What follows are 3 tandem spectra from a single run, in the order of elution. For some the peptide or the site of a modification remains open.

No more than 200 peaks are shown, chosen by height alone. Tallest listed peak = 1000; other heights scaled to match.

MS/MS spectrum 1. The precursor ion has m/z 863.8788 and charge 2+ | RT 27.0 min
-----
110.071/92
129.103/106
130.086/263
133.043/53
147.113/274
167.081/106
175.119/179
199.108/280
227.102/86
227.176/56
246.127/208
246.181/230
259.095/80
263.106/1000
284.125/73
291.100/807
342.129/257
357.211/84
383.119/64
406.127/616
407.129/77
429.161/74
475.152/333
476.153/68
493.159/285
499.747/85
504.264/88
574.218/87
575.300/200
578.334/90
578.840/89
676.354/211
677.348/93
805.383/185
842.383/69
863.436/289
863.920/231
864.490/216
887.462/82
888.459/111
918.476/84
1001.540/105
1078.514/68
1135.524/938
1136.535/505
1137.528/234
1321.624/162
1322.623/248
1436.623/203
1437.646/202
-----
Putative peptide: M(ox)E(me)DSVGC(cam)LETAEEVK
Certainty: 90%
Calculated mass: 1725.7437 Da; Error: -0.4 ppm; Matched intensity: 72%
Labelled peaks:
- 263.11: a(2)
- 1135.52: y(10)
- 291.10: b(2)
- 406.13: b(3)
- 1136.54: y(10) isotope
- 475.15: b(4)-H2O
- 493.16: b(4)
- 147.11: y(1)
- 130.09: y(1)-NH3
- 342.13: b(3)-CH4SO
- 1322.62: y(12) isotope
- 1137.53: y(10) 2nd isotope
- 246.18: y(2)
- 676.35: y(6)
- 575.30: y(5)
- 805.38: y(7)
- 1321.62: y(12)
- 129.10: y(1)-H2O
- 504.26: y(4)
- 574.22: b(5)-H2O
- 227.10: b(2)-CH4SO
- 918.48: y(8)
- 357.21: y(3)-H2O
- 407.13: b(3) isotope
- 429.16: b(4)-CH4SO
- 476.15: b(4)-H2O isotope
- 1078.51: y(9)
- 133.04: imm(C(cam))

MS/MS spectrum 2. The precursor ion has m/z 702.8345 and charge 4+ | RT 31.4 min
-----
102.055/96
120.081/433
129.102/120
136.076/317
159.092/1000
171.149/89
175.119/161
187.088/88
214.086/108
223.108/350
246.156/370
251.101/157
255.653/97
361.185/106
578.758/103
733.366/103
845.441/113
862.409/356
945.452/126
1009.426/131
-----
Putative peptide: TKSVSSMSEFESLLDC(cam)SPYLAGGDAR as its M+1 isotope
Certainty: 35%
Labelled peaks:
- 159.09: b(3) 2+
- 120.08: imm(F)
- 246.16: y(2)
- 862.41: y(16) 2+
- 136.08: imm(Y)
- 175.12: y(1)
- 361.19: y(3)
- 102.06: imm(E)

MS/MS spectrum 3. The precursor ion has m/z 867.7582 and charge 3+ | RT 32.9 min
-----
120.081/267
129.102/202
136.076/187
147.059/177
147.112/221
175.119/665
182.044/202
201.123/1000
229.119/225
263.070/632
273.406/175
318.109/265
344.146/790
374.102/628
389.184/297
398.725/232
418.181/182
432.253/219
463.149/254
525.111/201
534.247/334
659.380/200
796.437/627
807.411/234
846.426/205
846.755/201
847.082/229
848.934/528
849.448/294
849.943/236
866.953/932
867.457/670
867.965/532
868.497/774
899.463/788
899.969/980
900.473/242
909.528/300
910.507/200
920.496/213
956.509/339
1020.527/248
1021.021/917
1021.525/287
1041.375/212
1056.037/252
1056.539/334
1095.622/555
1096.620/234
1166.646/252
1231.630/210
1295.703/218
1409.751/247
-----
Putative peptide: VEDM(ox)AELTC(pam)LNEASVLHNLKER
Certainty: 75%
Labelled peaks:
- 201.12: a(2)
- 899.97: y(15) 2+ isotope
- 344.15: b(3)
- 899.46: y(15) 2+
- 175.12: y(1)
- 263.07: int DM(ox)
- 796.44: y(6)
- 1095.62: y(9)
- 848.93: y(14) 2+
- 1056.54: y(18) 2+ isotope
- 909.53: y(7)
- 389.18: int LTC(pam)
- 463.15: int EDM(ox)A
- 1166.65: y(10)
- 1056.04: y(18) 2+
- 1020.53: y(17) 2+
- 1409.75: y(12)
- 900.47: y(15) 2+ 2nd isotope
- 1096.62: y(9) isotope
- 398.73: y(6) 2+
- 847.08: parent-CH4SO 3+ 2nd isotope
- 229.12: b(2)
- 432.25: y(3)
- 1295.70: y(11)
- 846.43: parent-CH4SO 3+
- 846.76: parent-CH4SO 3+ isotope
- 659.38: y(5)

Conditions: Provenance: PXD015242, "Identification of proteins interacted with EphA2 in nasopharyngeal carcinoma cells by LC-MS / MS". The sample material stems from Homo sapiens. NP-40 lysates of 5-8F cells; anti-EphA2 co-immunoprecipitation with Protein G-Sepharose; SDS-PAGE with Coomassie staining; gel bands excised and in-gel trypsin digested; nanoLC-MS/MS on Q Exactive; Mascot search against Swiss-Prot human. Experimental condition: strain: 5-8F nasopharyngeal carcinoma cell line; material: cell lysate; health: nasopharyngeal carcinoma; extract: anti-EphA2 co-immunoprecipitate, SDS-PAGE in-gel tryptic digest. The sample was digested using trypsin. Fragmentation by HCD; spectra measured on Q Exactive.